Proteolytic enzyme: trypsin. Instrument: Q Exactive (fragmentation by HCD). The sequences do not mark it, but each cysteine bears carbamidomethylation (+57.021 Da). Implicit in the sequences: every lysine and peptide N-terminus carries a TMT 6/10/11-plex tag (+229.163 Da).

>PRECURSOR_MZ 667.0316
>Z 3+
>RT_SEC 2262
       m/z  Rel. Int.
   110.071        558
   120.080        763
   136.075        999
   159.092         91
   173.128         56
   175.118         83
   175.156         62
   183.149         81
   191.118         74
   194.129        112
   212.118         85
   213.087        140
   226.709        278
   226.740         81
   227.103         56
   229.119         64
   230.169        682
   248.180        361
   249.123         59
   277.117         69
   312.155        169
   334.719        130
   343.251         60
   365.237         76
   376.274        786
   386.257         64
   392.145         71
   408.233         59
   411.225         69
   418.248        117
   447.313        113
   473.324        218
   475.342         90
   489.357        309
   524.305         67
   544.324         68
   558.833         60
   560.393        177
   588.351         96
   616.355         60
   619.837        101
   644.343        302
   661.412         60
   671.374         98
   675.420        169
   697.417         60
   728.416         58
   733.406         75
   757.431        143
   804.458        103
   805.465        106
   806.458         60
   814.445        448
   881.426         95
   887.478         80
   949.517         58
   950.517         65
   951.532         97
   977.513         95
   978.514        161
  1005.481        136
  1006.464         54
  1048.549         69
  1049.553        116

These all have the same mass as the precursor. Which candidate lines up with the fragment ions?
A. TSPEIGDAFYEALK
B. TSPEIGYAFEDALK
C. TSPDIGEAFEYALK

Choose B, TSPEIGYAFEDALK. Compare the matched b and y ions: 7 for A, 12 for B and 4 for C.

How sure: 99%
Assignments: 136.075 [Y immonium], 376.274 [y1], 120.080 [F immonium], 230.169 [tag ion], 814.445 [b6], 489.357 [y2], 644.343 [b4], 560.393 [y3], 675.420 [y4], 757.431 [b5], 418.248 [b2], 805.465 [y5 iso1], 804.458 [y5], 951.532 [y6], 977.513 [b7], 392.145 [internal-FED], 1048.549 [b8], 277.117 [internal-FE], 950.517 [a7 iso1], 616.355 [a4], 806.458 [y5 iso2], 249.123 [internal-FE-CO], 949.517 [a7], 227.103 [internal-PE]